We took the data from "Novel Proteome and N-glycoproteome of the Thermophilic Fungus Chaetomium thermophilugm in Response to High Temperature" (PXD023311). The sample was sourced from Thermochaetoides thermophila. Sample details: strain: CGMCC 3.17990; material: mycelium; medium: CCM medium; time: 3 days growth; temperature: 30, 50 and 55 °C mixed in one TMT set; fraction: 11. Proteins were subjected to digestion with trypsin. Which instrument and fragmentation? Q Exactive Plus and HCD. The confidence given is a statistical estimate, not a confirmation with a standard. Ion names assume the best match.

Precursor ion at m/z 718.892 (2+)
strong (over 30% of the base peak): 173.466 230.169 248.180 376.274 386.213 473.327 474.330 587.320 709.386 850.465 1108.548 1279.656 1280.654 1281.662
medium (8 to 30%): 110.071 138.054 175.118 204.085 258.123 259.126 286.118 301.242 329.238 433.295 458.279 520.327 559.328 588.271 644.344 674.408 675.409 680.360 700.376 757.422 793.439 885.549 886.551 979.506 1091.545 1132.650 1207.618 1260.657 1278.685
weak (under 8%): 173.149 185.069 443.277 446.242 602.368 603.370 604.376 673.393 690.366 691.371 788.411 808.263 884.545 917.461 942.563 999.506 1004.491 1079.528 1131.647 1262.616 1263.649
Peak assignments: tag ion (230.169) | y8 (1108.548) | b3 (587.320) | y1 (376.274) | y6 (850.465) | b1 (329.238) | y4 (680.360) | b2 (458.279) | a1 (301.242) | y7 (979.506) | y2 (433.295) | b4 (644.344) | a3 (559.328) | y3 (520.327) | b5 (757.422) | y5 (793.439) | b7 (1004.491) | b6 (917.461)
Top hit: [TMT6plex]-VEEGLC[Carbamidomethyl]SGK[TMT6plex]
Posterior probability: 0.99
Other contenders: none close
PTMs: a TMT 6/10/11-plex tag on the N-terminus, carbamidomethylation on C6 and a TMT 6/10/11-plex tag on K9
Chemical formula: C55[13C]8H107N13[15N]2O20S
Theoretical neutral mass: 1435.7747 Da
Cleavages seen: 8 of 8
Protein's organism: Chaetomium thermophilum
Measured neutral mass: 1435.769 Da
Residues the ladder does not order: none